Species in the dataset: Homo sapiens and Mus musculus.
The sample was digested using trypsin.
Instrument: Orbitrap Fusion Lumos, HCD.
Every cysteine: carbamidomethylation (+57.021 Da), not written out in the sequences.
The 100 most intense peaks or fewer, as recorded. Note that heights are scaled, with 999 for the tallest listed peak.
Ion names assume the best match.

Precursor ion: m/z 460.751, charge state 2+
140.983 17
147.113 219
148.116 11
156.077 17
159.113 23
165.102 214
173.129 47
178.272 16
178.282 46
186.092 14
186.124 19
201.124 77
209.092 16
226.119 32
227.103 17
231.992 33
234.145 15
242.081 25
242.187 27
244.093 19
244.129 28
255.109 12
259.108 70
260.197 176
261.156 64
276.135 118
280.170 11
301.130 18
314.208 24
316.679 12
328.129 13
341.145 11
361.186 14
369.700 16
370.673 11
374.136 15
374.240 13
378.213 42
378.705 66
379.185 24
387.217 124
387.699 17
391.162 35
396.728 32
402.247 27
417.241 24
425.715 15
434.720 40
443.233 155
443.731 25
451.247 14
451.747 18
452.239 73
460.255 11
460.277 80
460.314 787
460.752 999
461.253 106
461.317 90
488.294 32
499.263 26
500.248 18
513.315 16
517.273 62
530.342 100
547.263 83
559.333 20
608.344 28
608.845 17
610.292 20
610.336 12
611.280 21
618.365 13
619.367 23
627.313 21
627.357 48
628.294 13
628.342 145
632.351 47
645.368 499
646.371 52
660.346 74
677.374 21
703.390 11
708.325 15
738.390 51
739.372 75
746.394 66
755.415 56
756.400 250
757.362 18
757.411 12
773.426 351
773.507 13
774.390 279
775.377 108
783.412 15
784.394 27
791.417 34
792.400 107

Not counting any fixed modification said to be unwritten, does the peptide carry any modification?
None to report.

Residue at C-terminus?
Lysine, symbol K.

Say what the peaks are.
y1 147.113, y1 isotope 148.116, internal QD 244.093, y2-NH3 244.129, b2-NH3 259.108, y2 261.156, b2 276.135, b3-NH3 374.136, y3 374.240, y6-H2O²⁺ 378.213, y6-NH3²⁺ 378.705, b6-NH3²⁺ 379.185, y6²⁺ 387.217, b6²⁺ 387.699, b3 391.162, precursor-H2O²⁺ 451.747, precursor-NH3²⁺ 452.239, precursor²⁺ 460.752, precursor²⁺ isotope 461.253, internal DRLN 499.263, y4-NH3 513.315, y4 530.342, b4 547.263, y5-H2O 627.357, y5-NH3 628.342, a5 632.351, y5 645.368, y5 isotope 646.371, b5 660.346, a6 746.394, y6-H2O 755.415, y6-NH3 756.400, b6-NH3 757.362, y6 773.426, b6 774.390

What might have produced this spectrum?
FQDRLNK
How sure: 0.99

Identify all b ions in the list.
b2, b3, b4, b5 and b6.

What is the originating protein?
U5 small nuclear ribonucleoprotein 200 kDa helicase (SNRNP200, O75643, Homo sapiens), residues 1397 to 1403; the same sequence is also encoded elsewhere (other genes: 1).

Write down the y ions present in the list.
y1, y2, y3, y4, y5 and y6.